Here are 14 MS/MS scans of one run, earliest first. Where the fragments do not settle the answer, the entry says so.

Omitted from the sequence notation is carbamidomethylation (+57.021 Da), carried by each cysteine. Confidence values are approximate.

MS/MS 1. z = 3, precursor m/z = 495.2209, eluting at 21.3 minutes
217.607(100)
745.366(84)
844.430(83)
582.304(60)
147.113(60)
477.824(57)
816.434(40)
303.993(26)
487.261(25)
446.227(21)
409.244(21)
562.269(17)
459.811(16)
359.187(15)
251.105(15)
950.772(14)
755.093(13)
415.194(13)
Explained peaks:
m/z 147.11: y1
m/z 415.19: b3
m/z 446.23: y4
m/z 562.27: b4
Leading candidate: REEFTNTCPSDK (85%)
Modified residues: only the fixed ones
Elemental formula: C60H94N18O24S
Calculated mass: 1482.6409 Da
Order not shown by the fragments: R1-E3, T5-C8, P9-D11

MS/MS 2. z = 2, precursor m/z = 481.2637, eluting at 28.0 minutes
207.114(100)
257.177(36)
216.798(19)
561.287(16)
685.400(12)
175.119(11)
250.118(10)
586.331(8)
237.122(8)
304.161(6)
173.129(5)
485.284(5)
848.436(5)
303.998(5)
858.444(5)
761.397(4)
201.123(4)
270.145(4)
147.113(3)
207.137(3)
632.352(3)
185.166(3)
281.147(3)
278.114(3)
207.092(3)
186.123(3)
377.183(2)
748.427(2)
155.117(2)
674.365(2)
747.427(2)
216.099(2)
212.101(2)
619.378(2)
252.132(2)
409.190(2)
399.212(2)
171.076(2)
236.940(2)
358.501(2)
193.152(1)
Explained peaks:
m/z 147.11: y1
m/z 173.13: a2
m/z 201.12: b2
m/z 270.15: b3-H2O
m/z 281.15: y5++
m/z 561.29: y5
m/z 674.37: y6
m/z 761.40: y7
m/z 848.44: y8
Leading candidate: LSSIPTSEK (90%)
Modified residues: none
Elemental formula: C41H72N10O16
Calculated mass: 960.5128 Da
Order not shown by the fragments: P5-E8

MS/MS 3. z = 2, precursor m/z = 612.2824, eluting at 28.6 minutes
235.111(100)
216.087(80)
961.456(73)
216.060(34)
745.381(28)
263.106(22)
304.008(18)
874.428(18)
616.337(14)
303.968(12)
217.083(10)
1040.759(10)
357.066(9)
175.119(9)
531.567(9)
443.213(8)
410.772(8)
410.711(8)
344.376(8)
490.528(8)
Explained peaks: nothing assigned
Leading candidate: no reliable match

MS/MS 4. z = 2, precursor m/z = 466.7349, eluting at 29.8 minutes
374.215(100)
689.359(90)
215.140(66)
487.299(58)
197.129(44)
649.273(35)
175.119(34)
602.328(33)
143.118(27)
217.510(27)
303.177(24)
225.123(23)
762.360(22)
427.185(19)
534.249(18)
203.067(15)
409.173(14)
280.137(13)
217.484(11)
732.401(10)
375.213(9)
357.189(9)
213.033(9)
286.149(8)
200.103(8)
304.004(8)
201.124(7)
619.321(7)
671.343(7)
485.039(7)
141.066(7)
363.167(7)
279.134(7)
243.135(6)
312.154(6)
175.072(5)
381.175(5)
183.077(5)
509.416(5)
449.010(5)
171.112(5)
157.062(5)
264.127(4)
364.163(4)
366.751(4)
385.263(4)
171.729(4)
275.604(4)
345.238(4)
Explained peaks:
m/z 143.12: a2
m/z 171.11: b2
m/z 175.12: y1
m/z 286.15: y2-NH3
m/z 303.18: y2
m/z 357.19: y3-NH3
m/z 374.22: y3
m/z 534.25: y4
m/z 649.27: y5
m/z 762.36: y6
Leading candidate: GIIDCAQR (95%)
Modified residues: only the fixed ones
Elemental formula: C37H65N13O13S
Calculated mass: 931.4546 Da
Order not shown by the fragments: G1-I2

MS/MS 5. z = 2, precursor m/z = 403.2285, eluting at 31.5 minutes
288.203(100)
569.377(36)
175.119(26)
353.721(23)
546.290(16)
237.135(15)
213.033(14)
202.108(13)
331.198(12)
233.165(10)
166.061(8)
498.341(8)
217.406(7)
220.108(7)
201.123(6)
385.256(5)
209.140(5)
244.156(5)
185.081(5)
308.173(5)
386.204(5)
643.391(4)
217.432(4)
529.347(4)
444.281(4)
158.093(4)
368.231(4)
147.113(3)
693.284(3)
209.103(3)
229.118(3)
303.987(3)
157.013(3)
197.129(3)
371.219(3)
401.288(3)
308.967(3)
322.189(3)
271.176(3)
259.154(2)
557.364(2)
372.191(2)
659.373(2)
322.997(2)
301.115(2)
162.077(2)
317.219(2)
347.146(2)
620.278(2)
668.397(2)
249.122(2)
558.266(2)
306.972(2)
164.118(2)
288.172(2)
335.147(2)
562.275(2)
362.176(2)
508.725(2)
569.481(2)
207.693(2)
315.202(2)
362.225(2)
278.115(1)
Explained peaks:
m/z 147.11: y1
m/z 331.20: y3
m/z 362.18: b3
m/z 444.28: y4
m/z 557.36: y5
Leading candidate: M[Oxidation]TILPSK (40%)
Likely interfering peptide: VHAIPLR, charge 2, m/z 403.26; its peaks: y1 175.12, b2 237.14, y2 288.20, b3 308.17, y3 385.26, y4 498.34, y5 569.38

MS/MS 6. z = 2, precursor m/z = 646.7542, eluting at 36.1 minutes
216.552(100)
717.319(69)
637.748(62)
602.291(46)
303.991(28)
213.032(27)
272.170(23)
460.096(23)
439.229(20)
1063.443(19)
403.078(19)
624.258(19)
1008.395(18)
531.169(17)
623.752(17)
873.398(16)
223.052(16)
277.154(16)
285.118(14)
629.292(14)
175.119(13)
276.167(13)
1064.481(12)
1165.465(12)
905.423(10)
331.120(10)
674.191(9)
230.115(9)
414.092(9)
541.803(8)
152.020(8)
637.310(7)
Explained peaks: nothing assigned
Leading candidate: no reliable match

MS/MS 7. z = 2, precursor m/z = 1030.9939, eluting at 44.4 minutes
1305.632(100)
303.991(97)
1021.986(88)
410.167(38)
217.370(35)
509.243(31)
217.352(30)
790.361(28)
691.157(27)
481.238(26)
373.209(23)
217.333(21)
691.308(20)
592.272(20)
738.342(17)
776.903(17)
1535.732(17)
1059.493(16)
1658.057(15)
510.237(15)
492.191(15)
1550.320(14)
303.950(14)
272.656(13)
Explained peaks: nothing assigned
Leading candidate: no confident match

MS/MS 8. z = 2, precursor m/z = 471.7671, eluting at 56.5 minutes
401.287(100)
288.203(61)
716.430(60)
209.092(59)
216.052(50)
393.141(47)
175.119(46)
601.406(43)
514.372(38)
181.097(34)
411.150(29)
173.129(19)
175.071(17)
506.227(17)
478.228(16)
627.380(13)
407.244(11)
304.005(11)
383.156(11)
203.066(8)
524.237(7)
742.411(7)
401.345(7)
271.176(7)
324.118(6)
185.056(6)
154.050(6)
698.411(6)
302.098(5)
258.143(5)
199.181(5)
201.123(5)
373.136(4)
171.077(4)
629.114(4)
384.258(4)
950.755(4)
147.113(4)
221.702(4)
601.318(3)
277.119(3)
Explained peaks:
m/z 173.13: internal-SL-CO
m/z 175.07: internal-DS-CO
m/z 175.12: y1
m/z 185.06: internal-DS-H2O
m/z 201.12: internal-SL
m/z 203.07: internal-DS
m/z 209.09: b2-H2O
m/z 271.18: y2-NH3
m/z 288.20: y2
m/z 324.12: b3-H2O
m/z 384.26: y3-NH3
m/z 401.29: y3
m/z 407.24: y7++
m/z 411.15: b4-H2O
m/z 514.37: y4
m/z 524.24: b5-H2O
m/z 601.41: y5
m/z 716.43: y6
Leading candidate: EPDSLLLR (99%)
Modified residues: none
Elemental formula: C41H71N11O14
Calculated mass: 941.5182 Da
Order not shown by the fragments: none

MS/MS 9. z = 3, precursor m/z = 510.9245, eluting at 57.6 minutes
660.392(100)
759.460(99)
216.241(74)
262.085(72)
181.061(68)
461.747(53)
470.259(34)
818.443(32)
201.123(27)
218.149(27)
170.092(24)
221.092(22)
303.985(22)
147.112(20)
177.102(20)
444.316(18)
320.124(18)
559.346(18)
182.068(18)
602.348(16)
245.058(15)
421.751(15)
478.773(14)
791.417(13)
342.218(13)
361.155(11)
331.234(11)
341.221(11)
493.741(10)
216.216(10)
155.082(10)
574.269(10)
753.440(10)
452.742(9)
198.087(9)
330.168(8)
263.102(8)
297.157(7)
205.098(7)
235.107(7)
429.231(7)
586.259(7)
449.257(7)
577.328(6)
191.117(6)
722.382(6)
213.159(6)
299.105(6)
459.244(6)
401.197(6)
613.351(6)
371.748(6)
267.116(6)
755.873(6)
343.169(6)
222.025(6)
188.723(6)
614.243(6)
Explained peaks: nothing assigned
Leading candidate: no confident match
Seems to contain ions of: NM[Oxidation]VTDLLAK, charge 2, m/z 510.77; its peaks: y1 147.11, y2 218.15, b2 262.09, y3 331.23, b3 361.16, y4 444.32, y5 559.35, y6 660.39, y7 759.46

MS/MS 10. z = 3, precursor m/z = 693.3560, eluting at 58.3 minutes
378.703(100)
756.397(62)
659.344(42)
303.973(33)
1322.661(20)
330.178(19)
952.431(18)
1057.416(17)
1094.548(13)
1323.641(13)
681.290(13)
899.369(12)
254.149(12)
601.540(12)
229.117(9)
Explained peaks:
m/z 229.12: internal-DL
m/z 254.15: b3-H2O
m/z 330.18: y7++
m/z 378.70: y8++
m/z 659.34: y7
m/z 756.40: y8
m/z 1094.55: b11
m/z 1322.66: b13
Leading candidate: GTIVTAVHAEDLDPPGTAASR (60%)

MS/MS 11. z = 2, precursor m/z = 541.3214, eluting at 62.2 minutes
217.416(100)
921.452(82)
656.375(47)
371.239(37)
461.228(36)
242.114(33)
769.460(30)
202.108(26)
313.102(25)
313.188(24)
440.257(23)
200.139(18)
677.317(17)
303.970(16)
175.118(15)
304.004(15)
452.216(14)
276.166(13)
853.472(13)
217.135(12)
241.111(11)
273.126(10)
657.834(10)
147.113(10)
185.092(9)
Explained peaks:
m/z 175.12: y1
m/z 313.19: b3
m/z 371.24: y3
m/z 440.26: y8-H2O++
m/z 656.38: y6
m/z 769.46: y7
Leading candidate: LAQLGLDPVR (75%)

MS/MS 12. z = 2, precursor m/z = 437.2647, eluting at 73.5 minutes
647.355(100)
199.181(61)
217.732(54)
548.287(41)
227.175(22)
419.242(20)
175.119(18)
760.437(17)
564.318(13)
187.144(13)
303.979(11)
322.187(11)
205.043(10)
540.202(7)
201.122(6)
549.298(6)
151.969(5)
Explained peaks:
m/z 175.12: y1
m/z 199.18: a2
m/z 227.18: b2
m/z 419.24: y3
m/z 548.29: y4
m/z 647.36: y5
m/z 760.44: y6
Leading candidate: LLVEMLR (95%)
Modified residues: none
Elemental formula: C39H72N10O10S
Calculated mass: 872.5154 Da
Order not shown by the fragments: M5-L6

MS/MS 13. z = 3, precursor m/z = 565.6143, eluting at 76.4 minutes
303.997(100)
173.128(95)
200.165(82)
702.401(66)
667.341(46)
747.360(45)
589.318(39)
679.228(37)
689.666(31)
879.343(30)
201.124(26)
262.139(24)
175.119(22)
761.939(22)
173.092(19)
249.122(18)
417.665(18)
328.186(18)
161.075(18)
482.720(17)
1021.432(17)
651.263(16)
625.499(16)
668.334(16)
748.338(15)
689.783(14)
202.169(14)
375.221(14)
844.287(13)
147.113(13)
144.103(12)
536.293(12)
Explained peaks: nothing assigned
Leading candidate: unassigned

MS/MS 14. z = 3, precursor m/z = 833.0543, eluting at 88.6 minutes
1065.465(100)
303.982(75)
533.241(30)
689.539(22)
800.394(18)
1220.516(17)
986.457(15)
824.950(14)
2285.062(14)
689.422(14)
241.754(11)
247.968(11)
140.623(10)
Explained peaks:
m/z 533.24: y9++
m/z 800.39: b7
m/z 986.46: b9
m/z 1065.47: y9
m/z 1220.52: b11
Leading candidate: HSTIFDVGESM[Oxidation]LVPDEFTAEEK (60%)

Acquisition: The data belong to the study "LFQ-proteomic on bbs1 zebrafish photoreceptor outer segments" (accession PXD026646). Sample species: Danio rerio. Study of the role of Bbs1/BBSome in zebrafish photoreceptor outer segment protein composition. Outer segments were mechanically isolated and sucrose-gradient enriched from adult (5 month) zygotic bbs1 mutants and wild-type sibling controls (4 pooled samples each) and analysed by label-free quantitative proteomics. The sample: material: photoreceptor outer segments (retina); genotype: bbs1 knockout; time: adult, 5 months; extract: sucrose gradient enriched outer segments. Digestion of the proteins employed trypsin. Which instrument and fragmentation? Q Exactive HF and HCD.